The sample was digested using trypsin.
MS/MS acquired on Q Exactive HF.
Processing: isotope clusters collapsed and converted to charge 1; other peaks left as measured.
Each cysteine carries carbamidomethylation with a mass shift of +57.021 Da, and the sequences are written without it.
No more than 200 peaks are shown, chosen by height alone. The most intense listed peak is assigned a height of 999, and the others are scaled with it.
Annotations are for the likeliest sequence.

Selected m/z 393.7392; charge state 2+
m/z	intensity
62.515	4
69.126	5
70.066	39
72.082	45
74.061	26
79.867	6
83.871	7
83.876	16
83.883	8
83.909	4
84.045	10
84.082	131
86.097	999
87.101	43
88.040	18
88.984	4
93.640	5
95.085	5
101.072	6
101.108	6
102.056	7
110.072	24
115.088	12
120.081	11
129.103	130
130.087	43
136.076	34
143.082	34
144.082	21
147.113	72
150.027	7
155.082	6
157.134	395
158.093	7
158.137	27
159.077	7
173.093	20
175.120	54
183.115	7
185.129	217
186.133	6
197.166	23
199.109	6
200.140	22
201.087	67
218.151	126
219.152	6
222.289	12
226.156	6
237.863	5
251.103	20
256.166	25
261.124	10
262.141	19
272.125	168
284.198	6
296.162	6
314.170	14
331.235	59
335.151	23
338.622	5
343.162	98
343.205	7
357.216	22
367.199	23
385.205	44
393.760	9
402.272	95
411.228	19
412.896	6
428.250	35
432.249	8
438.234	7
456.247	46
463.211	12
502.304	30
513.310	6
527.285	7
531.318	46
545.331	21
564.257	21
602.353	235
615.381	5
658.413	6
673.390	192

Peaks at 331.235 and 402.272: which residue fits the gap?
Taking the difference yields 71.037, in agreement with alanine (A), residue mass 71.037.

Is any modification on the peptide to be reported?
Modifications to report: none.

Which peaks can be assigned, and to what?
147.113 y1 +K, 218.151 y2 +A, 331.235 y3 +L, 402.272 y4 +A, 531.318 y5 +E, 602.353 y6 +A, 673.390 y7 +A, 185.129 b2 +LA, 256.166 b3 +A, 385.205 b4 +E, 456.247 b5 +A, 129.103 y1-H2O, 130.087 y1-NH3, 200.140 y2-H2O, 513.310 y5-H2O, 367.199 b4-H2O, 438.234 b5-H2O, 157.134 a2, 357.216 a4, 428.250 a5, 115.088 int. AA-CO, 143.082 int. AA, 173.093 int. AE-CO, 201.087 int. AE, 272.125 int. AAE, 296.162 int. EAL-H2O, 314.170 int. EAL, 343.162 int. AAEA, 84.045 E-H2O immonium, 84.082 K-NH3 immonium, 86.097 L/I immonium, 101.108 K immonium, 102.056 E immonium, 87.101 L/I immonium M+1, 158.137 a2 M+1, 186.133 b2 M+1, 219.152 y2 M+1

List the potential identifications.
LAAEALAK
Probability correct: 99%

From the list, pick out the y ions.
y1, y2, y3, y4, y5, y6 and y7.